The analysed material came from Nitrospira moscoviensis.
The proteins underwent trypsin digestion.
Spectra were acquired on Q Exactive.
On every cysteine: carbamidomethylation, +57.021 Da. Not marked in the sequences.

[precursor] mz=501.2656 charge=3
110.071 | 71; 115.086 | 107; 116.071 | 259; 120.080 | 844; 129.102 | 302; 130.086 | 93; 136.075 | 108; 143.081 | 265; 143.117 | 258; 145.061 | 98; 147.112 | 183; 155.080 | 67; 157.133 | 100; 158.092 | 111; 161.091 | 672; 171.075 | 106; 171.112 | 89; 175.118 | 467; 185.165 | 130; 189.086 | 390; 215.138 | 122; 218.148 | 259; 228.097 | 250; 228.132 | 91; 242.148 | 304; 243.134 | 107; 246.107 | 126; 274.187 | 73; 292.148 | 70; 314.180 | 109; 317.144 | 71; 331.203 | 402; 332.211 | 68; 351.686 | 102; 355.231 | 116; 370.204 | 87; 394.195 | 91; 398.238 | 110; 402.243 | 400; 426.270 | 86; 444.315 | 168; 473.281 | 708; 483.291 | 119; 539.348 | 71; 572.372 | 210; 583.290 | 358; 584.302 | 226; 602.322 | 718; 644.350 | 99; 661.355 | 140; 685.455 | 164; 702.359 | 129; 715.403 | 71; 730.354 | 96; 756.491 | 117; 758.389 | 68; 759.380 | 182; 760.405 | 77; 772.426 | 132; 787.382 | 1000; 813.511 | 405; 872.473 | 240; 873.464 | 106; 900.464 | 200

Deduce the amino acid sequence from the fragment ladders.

The neutral mass of the precursor (m/z 501.2656, 3+) is 1500.775 Da.

The y ions, taken from the C-terminus, build up from water plus a proton (19.018):
y1 175.118: +156.100 = R
y2 274.187: +99.069 = V
y3 331.203: +57.016 = G
y4 402.243: +71.040 = A
y5 473.281: +71.038 = A
y6 602.322: +129.041 = E
y7 715.403: +113.081 = L/I
y8 772.426: +57.023 = G
Last y -> MH+ (whole peptide): 729.36 = an unassigned stretch

The b ions, taken from the N-terminus, build up from a proton (1.007):
b? 583.290: +582.283 = an unassigned stretch
b? 730.354: +147.064 = F
b? 787.382: +57.028 = G
b? 900.464: +113.082 = L/I

Together the steps give [582.283 Da]FGLEAAGVR, with each open stretch written as its mass. Any L could be I.

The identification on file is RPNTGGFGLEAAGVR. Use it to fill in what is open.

The gap of 582.283 is RPNTGG, calculated 582.287.
Total: 1500.780 Da calculated, 1500.775 Da from the precursor.

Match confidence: 0.99
What each peak is: 787.382 -> b8; 120.080 -> F immonium; 602.322 -> y6; 473.281 -> y5; 175.118 -> y1; 331.203 -> y3; 402.243 -> y4; 583.290 -> b6; 143.081 -> AA internal; 143.117 -> GL-CO internal; 872.473 -> a9; 584.302 -> y6-H2O; 900.464 -> b9; 759.380 -> a8; 772.426 -> y8; 702.359 -> a7; 215.138 -> LE-CO internal; 158.092 -> y1-NH3; 314.180 -> y3-NH3; 115.086 -> AA-CO internal; 243.134 -> LE internal; 730.354 -> b7; 228.132 -> AGV internal; 394.195 -> b8++; 171.112 -> GL internal; 274.187 -> y2; 715.403 -> y7; 292.148 -> b6++
Probably co-isolated: TSGALQLIAK, charge 2, m/z 501.30; its peaks: 147.112 -> y1; 189.086 -> b2; 218.148 -> y2; 246.107 -> b3; 317.144 -> b4; 444.315 -> y4; 572.372 -> y5; 685.455 -> y6; 756.491 -> y7; 813.511 -> y8